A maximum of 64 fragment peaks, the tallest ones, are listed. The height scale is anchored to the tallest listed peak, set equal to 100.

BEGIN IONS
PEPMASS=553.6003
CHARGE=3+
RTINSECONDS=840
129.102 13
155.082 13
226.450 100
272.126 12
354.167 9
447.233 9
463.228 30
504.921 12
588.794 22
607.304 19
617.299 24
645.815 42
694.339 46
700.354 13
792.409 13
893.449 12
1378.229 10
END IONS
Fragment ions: y6 at 607.304 | y8 at 792.409 | y9 at 893.449 | y9^2 at 447.233 | y12^2 at 588.794 | y13^2 at 617.299 | y14^2 at 645.815 | y15^2 at 694.339 | y15^3 at 463.228 | b3 at 272.126 | PG internal at 155.082
Possible sequences:
1. DGVPGGPGETGKNGGFGR (fairly high, 90%)
Formula: C69H107N23O25
Precursor error: -1.1 ppm
Matched intensity: 61%
Bonds covered: 7 of 17
Organism: Homo sapiens
Observed mass: 1657.779 Da
Order taken from the database: D1-V3, P7-E9, G11-K12, N13-R18

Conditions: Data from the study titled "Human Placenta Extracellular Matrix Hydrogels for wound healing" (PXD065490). Organism(s): Homo sapiens. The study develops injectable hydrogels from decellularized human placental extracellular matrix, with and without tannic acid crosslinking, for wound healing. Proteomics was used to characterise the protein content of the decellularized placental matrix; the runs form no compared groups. Experimental condition: material: decellularized placental extracellular matrix. Proteins were cut into peptides with trypsin. The spectra were recorded on Orbitrap Exploris 480.